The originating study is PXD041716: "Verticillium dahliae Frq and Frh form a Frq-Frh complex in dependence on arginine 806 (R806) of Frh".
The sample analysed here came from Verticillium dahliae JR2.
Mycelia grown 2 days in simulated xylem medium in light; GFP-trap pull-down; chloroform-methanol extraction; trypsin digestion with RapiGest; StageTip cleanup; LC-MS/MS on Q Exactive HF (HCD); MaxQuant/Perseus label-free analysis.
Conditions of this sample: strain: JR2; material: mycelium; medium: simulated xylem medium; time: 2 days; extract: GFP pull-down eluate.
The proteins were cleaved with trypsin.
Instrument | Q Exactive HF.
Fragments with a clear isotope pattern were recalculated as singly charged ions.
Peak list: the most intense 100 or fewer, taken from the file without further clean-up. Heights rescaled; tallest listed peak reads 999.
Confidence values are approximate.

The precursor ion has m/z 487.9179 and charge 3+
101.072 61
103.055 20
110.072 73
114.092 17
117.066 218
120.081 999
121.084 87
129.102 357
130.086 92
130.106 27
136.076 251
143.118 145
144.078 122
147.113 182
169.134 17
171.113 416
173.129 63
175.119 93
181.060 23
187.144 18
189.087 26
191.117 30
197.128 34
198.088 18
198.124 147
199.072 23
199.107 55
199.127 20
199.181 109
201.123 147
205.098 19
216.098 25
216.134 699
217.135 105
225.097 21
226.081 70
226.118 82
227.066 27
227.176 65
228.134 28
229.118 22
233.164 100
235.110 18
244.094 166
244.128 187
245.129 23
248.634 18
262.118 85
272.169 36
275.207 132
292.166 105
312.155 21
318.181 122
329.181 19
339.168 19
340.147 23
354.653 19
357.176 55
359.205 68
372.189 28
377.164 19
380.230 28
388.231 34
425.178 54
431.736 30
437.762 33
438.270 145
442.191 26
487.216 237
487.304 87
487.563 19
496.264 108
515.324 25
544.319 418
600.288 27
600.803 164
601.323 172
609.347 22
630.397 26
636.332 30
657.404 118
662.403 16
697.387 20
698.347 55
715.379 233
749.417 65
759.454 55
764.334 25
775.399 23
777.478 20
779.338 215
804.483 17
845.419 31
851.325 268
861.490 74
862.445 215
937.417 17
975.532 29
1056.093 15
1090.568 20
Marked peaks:
147.113: y1
275.207: y2
438.270: y3
601.323: y4
715.379: y5
862.445: y6
975.532: y7
1090.568: y8
244.128: b2
372.189: b3
600.288: b5
129.102: y1-H2O
130.086: y1-NH3
698.347: y5-NH3
845.419: y6-NH3
600.803: y9-H2O++
226.118: b2-H2O
117.066: a1
216.134: a2
201.123: internal DI-CO
216.098: internal QD-CO
228.134: internal VQ
229.118: internal DI
244.094: internal QD
262.118: internal FN
292.166: internal YK
357.176: internal QDI
101.072: Imm-Q
120.081: Imm-F
136.076: Imm-Y
121.084: Imm-F iso1
130.106: y1-H2O iso1
217.135: a2 iso1
245.129: b2 iso1
Sequence: [Carbamidomethyl]-SVQDIFNYYKK
Posterior probability: 0.70
Alternative assignments: n/a